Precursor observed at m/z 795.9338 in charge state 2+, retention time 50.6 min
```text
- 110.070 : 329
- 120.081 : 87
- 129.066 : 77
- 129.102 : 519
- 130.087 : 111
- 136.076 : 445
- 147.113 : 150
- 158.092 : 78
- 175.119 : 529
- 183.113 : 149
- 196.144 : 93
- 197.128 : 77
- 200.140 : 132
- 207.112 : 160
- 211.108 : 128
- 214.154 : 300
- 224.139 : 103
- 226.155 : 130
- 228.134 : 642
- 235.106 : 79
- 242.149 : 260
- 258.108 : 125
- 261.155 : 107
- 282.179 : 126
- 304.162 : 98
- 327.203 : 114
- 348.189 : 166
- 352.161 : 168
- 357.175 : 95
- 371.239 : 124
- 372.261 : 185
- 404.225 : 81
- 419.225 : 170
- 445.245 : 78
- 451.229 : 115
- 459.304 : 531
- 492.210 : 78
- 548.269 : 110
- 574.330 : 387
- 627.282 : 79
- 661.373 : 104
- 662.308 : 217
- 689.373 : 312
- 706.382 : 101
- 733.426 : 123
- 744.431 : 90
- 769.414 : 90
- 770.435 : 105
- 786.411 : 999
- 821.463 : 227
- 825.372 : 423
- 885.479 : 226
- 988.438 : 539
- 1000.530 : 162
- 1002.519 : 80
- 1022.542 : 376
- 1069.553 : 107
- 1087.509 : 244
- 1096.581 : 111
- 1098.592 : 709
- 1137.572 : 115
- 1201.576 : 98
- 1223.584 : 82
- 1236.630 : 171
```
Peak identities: imm H at 110.070; y1-NH3 at 158.092; y1 at 175.119; a2 at 214.154; b2-H2O at 224.139; b2 at 242.149; int VDH at 352.161; int VDHV at 451.229; y4 at 459.304; y5 at 574.330; b6 at 706.382; y7 at 786.411; y8 at 885.479; y9 at 1022.542; y10 at 1137.572; y11 at 1236.630
Possible identities: {"QIIVDHVPDDGVKR": "99%"}
Mods: none
Calculated monoisotopic mass: 1589.8526 Da
Precursor mass error: +0.3 ppm
Share of listed intensity explained: 36%
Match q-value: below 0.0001
Neutral mass: 1589.853 Da

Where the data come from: The sample was obtained from Schistosoma mansoni. Recorded for this sample: material: male posterior third (back end); time: adult, 45 days after mouse infection; sex: male. The proteins underwent trypsin digestion.